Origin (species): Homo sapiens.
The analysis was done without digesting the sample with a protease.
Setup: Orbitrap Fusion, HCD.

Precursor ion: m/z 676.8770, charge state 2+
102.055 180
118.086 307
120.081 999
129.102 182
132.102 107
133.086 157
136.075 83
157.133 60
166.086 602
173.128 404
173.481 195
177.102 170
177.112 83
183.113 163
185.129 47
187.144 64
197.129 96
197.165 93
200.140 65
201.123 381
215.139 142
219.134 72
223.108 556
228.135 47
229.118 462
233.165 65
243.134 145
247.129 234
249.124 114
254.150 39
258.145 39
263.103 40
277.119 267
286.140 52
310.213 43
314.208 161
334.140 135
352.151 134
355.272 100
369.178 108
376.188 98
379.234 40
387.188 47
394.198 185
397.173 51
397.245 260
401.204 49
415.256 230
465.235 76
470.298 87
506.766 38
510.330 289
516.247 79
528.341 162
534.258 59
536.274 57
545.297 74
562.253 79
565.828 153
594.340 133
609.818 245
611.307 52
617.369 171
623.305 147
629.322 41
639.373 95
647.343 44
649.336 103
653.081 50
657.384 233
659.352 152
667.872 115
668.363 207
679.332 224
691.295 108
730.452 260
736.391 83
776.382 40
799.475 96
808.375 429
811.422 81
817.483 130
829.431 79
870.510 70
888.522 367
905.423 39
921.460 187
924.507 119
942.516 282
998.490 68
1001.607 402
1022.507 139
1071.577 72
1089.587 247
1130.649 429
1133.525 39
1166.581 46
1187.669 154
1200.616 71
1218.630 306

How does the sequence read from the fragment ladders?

Precursor (2+) at m/z 676.8770: neutral mass 1351.739 Da.

We read the y series from the C-terminus, starting from water plus a proton (19.018):
y1 166.086: +147.068 = F
y2 223.108: +57.022 = G
y3 352.151: +129.043 = E
y4 465.235: +113.084 = L/I
y5 536.274: +71.039 = A
y6 623.305: +87.031 = S
y7 736.391: +113.086 = L/I
y9 998.490: +262.099 = a gap, perhaps D + F, or M + M
From the last y ion up to MH+: 354.26 = an open gap

b ladder, starting at 1.007 for a proton, read from the N-terminus:
b? 355.272: +354.265 = an open gap
b? 470.298: +115.026 = D
b? 617.369: +147.071 = F
b? 730.452: +113.083 = L/I
b? 817.483: +87.031 = S
b? 888.522: +71.039 = A
b? 1001.607: +113.085 = L/I
b? 1130.649: +129.042 = E
b? 1187.669: +57.020 = G
MH+ less water exceeds the last b ion by 147.07, corresponding to F

The steps fix [354.265]DFLSALEGF, where a mass stands for residues that they leave open. Each L may be isoleucine.

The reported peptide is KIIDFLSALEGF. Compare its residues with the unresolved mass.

354.265 Da is KII, whose residues add up to 354.263.
Total: 1351.739 Da calculated, 1351.739 Da from the precursor.

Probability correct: 99%
Fragment annotation: 120.081 = imm F, 166.086 = y1, 223.108 = y2, 1130.649 = b10, 1001.607 = b9, 888.522 = b8, 730.452 = b6, 668.363 = parent-NH3^2, 102.055 = imm E, 617.369 = b5, 1187.669 = b11, 565.828 = b10^2, 623.305 = y6, 334.140 = y3-H2O, 352.151 = y3, 594.340 = b11^2, 817.483 = b7, 667.872 = parent-H2O^2, 355.272 = b3, 376.188 = internal IDF, 799.475 = b7-H2O, 470.298 = b4, 736.391 = y7, 465.235 = y4, 870.510 = b8-H2O, 998.490 = y9, 536.274 = y5, 401.204 = internal SALE